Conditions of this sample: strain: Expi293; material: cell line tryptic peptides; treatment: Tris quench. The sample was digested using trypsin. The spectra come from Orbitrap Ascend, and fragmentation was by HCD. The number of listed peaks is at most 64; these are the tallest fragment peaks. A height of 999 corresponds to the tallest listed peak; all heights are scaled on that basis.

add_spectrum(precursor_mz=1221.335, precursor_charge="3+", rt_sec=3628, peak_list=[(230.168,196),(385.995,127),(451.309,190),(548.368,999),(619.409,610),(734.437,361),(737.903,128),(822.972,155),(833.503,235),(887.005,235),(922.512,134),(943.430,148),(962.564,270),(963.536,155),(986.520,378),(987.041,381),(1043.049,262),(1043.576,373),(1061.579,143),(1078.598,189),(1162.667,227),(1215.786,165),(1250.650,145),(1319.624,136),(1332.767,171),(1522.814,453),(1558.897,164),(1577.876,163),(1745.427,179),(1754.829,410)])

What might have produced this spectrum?
[TMTpro]-NHEEEVK[TMTpro]GLQAQIASSGLTVEVDAPK[TMTpro]
Conf.: almost certain, 99%

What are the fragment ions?
548.37 → y2
619.41 → y3
734.44 → y4
737.90 → b7^2
822.97 → b9^2
833.50 → y5
887.01 → b10^2
922.51 → b11^2
943.43 → b5
962.56 → y6
1078.60 → b14^2
1162.67 → y8
1332.77 → y10
1577.88 → y13